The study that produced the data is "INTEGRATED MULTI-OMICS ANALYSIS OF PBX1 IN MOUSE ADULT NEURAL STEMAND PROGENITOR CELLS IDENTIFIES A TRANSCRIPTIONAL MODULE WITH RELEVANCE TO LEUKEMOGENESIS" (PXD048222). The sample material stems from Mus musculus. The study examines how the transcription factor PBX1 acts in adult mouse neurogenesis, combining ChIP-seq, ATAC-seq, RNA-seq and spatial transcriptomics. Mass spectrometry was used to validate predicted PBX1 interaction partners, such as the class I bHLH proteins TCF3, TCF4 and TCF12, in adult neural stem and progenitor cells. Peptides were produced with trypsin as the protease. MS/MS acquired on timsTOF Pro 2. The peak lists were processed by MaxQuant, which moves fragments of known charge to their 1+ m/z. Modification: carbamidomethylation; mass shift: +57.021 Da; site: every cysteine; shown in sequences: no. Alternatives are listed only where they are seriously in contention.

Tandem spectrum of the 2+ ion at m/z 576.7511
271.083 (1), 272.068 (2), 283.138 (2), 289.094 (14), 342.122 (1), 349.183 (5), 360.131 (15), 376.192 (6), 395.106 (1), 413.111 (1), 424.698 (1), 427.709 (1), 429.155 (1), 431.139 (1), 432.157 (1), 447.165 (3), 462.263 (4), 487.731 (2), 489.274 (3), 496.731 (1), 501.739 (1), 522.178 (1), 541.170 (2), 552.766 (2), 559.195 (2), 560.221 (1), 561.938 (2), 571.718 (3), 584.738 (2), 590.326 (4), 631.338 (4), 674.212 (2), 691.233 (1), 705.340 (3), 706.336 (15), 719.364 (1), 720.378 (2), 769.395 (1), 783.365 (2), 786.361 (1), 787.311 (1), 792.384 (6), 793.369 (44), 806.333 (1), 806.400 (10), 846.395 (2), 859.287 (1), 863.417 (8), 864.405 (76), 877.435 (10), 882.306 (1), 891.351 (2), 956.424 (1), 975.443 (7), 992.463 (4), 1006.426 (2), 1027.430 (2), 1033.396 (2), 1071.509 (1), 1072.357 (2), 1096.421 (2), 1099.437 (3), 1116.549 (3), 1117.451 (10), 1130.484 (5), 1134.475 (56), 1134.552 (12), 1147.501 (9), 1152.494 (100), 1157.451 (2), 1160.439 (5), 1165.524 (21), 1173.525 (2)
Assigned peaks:
  1152.49 p+
  349.18 y3+
  462.26 y4+
  705.34 y6+
  891.35 b9+
  674.21 b7-NH3+
  691.23 b7+
Putative IDs:
  M[Oxidation]AGGDNELSSR (confidence 90%)
Mods: oxidation on M1
Elemental formula: C43H73N15O20S
Theoretical neutral mass: 1151.4877 Da
Precursor error: -0.0 ppm
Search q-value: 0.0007
Neutral mass: 1151.488 Da
Order taken from the database: M1-D5, N6-E7, S10-R11